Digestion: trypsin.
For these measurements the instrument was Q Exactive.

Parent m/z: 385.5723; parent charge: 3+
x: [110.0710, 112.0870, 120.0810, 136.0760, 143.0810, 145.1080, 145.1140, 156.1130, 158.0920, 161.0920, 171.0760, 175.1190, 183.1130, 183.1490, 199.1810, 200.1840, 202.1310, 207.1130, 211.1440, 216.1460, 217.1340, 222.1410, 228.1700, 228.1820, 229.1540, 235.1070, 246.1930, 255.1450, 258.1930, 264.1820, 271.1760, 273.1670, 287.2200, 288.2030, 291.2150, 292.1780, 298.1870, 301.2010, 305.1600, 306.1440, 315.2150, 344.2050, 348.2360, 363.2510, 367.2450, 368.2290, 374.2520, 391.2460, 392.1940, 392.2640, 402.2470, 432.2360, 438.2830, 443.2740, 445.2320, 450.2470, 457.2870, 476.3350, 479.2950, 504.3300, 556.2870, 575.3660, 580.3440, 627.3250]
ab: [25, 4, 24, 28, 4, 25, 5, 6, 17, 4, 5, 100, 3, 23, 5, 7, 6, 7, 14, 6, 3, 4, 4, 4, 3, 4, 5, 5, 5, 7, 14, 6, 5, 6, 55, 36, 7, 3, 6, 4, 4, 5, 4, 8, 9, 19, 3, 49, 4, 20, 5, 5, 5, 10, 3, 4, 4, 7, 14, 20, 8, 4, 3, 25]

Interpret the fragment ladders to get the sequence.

Charge 3+ and m/z 385.5723 put the neutral mass of the precursor at 1153.695 Da.

y ions, from the C-terminus, starting at water plus a proton (19.018):
y1 291.2150: +272.1972 = K(+144.10)
y2 392.2640: +101.0490 = T
y3 479.2950: +87.0310 = S
y4 580.3440: +101.0490 = T
From the last y ion to the whole peptide (MH+): 574.36 = a gap that this step does not resolve

b series, read from the N-terminus, starting from a proton (1.007):
b1 292.1780: +291.1707 = F with the terminal +144.10
b2 391.2460: +99.0680 = V
b3 504.3300: +113.0840 = L/I
b4 575.3660: +71.0360 = A

Record: peptide [+144.1021]-FVIATSTK[+144.1021], matched; mass 1153.695 Da, calculated. The ladders do not distinguish L from I.

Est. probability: 99%
Identified fragments: 291.22 [y1], 392.26 [y2], 479.30 [y3], 580.34 [y4], 292.18 [b1], 391.25 [b2], 504.33 [b3], 575.37 [b4], 374.25 [y2-H2O], 264.18 [a1], 363.25 [a2], 476.34 [a3], 120.08 [Imm-F], 145.11 [intact tag]